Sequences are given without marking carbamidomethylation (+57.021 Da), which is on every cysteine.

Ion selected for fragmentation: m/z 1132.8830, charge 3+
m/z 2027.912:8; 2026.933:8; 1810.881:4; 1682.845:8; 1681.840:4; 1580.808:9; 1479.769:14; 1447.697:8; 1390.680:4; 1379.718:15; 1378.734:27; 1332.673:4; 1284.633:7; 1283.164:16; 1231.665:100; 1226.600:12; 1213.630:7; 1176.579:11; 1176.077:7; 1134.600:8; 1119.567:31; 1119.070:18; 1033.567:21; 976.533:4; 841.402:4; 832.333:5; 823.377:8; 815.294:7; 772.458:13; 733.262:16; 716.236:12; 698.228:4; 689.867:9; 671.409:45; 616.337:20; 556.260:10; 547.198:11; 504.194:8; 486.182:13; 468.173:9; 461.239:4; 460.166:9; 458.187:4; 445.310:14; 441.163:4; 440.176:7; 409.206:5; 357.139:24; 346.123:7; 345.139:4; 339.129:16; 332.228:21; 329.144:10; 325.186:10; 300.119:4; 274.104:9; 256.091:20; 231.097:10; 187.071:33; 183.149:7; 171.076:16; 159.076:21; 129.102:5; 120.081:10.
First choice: DASTENDVLTNPISEETTTFPTGGFTPEIGKK (prob. 0.99)
Modifications: none
Chemical formula: C147H230N36O56
Monoisotopic mass: 3395.6256 Da
Precursor mass error: +0.5 ppm
Share of listed intensity explained: 79%
Bond coverage: 19 of 31
Source protein: Sperm equatorial segment protein 1 (SPESP1, Q6UW49)
Protein positions: 82-113
Measured neutral mass: 3395.627 Da
What each peak is:
120.081,Imm-F
129.102,y1-H2O
159.076,a2
187.071,b2
231.097,internal TE
256.091,b3-H2O
274.104,b3
325.186,internal NPI
329.144,internal NDV
332.228,y3
345.139,internal TEN
346.123,internal SEE
357.139,b4-H2O
445.310,y4
458.187,internal ENDV
460.166,internal TEND
486.182,b5-H2O
504.194,b5
556.260,internal PISEE
616.337,y12(2+)
671.409,y6
689.867,y13(2+)
716.236,b7-NH3
733.262,b7
772.458,y7
815.294,b8-NH3
832.333,b8
976.533,y9
1033.567,y10
1119.070,y21(2+)
1119.567,y21(2+) iso1
1134.600,y11
1176.077,y22(2+)
1176.579,y22(2+) iso1
1226.600,y23(2+)
1231.665,y12
1283.164,y24(2+)
1332.673,y25(2+)
1378.734,y13
1479.769,y14
1580.808,y15

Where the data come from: The sample is from Homo sapiens. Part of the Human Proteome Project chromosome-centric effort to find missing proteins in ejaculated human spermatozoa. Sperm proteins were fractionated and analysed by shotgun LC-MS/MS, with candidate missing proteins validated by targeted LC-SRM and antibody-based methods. Sample details: material: ejaculated spermatozoa. Precursors were fragmented using HCD.